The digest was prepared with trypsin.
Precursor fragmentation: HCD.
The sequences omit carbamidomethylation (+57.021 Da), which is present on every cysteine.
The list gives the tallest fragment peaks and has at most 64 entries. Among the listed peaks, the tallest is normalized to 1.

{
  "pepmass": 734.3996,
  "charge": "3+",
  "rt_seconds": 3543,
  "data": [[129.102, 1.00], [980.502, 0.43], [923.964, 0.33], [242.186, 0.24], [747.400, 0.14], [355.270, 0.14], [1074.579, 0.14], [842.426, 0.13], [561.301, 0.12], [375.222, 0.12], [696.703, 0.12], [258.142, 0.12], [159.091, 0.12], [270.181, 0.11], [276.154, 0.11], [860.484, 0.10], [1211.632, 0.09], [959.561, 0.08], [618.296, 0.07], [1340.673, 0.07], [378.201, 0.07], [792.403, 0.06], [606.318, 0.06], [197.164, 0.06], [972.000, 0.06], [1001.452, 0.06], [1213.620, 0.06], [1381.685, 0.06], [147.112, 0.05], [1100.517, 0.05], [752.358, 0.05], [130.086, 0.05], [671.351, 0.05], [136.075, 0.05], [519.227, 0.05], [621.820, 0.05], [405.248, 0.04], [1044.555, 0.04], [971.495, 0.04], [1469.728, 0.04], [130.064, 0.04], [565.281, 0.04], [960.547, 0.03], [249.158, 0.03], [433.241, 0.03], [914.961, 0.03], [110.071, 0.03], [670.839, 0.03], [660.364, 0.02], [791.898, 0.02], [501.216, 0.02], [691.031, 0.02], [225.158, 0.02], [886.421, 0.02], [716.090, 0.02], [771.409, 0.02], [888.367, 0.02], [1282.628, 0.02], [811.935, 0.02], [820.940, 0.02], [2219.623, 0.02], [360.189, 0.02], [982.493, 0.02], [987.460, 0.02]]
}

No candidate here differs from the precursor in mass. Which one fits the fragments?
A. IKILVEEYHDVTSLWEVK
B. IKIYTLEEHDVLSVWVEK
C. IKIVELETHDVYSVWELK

It is B, IKIYTLEEHDVLSVWVEK. Matched b and y ions stand at 10 for A, 25 for B and 7 for C.

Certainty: high
Annotated peaks:
147.112  y1 +K
276.154  y2 +E
375.222  y3 +V
561.301  y4 +W
660.364  y5 +V
747.400  y6 +S
860.484  y7 +L
959.561  y8 +V
1074.579  y9 +D
1211.632  y10 +H
606.318  y10^2+
1340.673  y11 +E
670.839  y11^2+
1469.728  y12 +E
791.898  y13^2+ +L
842.426  y14^2+ +T
923.964  y15^2+ +Y
980.502  y16^2+ +I
1044.555  y17^2+ +K
696.703  y17^3+
242.186  b2 +IK
355.270  b3 +I
621.820  b10^2+
671.351  b11^2+ +V
771.409  b13^2+ +LS
820.940  b14^2+ +V
129.102  y1-18
130.086  y1-17
258.142  y2-18
914.961  y15-18^2+
971.495  y16-18^2+
972.000  y16-17^2+
225.158  b2-17
811.935  b14-18^2+
360.189  int IYT-18
378.201  int IYT
405.248  int KIY
110.071  immonium H
136.075  immonium Y
159.091  immonium W